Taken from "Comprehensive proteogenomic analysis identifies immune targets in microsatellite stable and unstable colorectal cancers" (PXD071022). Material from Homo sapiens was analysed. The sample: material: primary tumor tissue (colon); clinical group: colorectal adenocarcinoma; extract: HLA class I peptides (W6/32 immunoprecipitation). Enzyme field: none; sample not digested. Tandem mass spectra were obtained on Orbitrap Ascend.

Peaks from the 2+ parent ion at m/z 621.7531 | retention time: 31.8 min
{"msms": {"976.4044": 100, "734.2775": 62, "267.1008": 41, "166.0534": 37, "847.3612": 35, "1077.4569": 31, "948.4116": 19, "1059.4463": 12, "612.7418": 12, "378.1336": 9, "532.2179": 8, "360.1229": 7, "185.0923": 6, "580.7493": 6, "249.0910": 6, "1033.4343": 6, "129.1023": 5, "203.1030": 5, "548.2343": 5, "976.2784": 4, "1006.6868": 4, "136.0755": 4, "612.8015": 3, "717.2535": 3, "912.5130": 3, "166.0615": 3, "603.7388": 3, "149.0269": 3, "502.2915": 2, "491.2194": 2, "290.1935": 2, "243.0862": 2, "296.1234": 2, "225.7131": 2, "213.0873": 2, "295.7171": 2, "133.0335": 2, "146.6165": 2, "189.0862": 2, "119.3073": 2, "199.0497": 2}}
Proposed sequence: REMDSDIETM(+15.99) [99%]
PTMs: oxidation on M10
Formula: C47H79N13O22S2
Monoisotopic mass: 1241.4904 Da
Precursor mass error: +1.0 ppm
Matched intensity: 82%
Protein match: DCC-interacting protein 13-alpha (APPL1, Q9UKG1)
Position in protein: 238-247
Measured neutral mass: 1241.492 Da
Order not fixed by the main ion series: R1-D4, S5-D6
Ions assigned:
- 166.0534: y1+
- 203.1030: y2-CH4SO+
- 249.0910: y2-H2O+
- 267.1008: y2+
- 378.1336: y3-H2O+
- 491.2194: y4-H2O+
- 532.2179: b4+
- 612.7418: precursor-H2O++
- 717.2535: b6-NH3+
- 734.2775: b6+
- 847.3612: b7+
- 948.4116: a8+
- 976.4044: b8+
- 1059.4463: b9-H2O+
- 1077.4569: b9+